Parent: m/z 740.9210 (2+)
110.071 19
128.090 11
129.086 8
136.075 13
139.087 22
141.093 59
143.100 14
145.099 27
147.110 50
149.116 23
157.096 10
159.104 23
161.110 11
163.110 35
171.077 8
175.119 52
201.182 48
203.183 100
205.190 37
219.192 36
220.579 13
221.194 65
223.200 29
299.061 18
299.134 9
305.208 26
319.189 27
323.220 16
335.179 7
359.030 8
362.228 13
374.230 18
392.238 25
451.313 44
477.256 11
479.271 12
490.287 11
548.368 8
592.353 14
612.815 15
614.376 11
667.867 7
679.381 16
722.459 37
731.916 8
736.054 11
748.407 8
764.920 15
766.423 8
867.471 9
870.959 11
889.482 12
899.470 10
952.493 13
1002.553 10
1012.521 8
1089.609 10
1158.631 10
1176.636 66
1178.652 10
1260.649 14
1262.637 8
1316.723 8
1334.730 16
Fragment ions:
ion	m/z
y1	451.313
y2	614.376
y5	889.482
y6	1002.553
y7	1089.609
b1	392.238
b2	479.271
b3	592.353
b4	679.381
b5	766.423
b6	867.471
b5-H2O	748.407
b7-H2O	1012.521
parent-H2O++	731.916
imm Y	136.075
cleaved tag	305.208
Sequence: [+304.2054]-SSLSSTYK[+304.2054]
How sure: 0.90
PTMs: an iTRAQ 8-plex tag on the N-terminus and an iTRAQ 8-plex tag on K8; Error: -8.1 ppm; Matched intensity: 17%; Bond coverage: 7 of 7; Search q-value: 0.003; Organism: Penaeus vannamei; Precursor neutral mass: 1479.827 Da; Order not shown by the fragments: none

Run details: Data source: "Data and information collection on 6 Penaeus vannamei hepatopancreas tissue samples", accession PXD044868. The biological source of the sample is Penaeus vannamei. The sample: material: hepatopancreas; treatment: white spot syndrome virus infection; time: 12 h post infection. Protein digestion was performed with trypsin. The measurements were made on Q Exactive HF.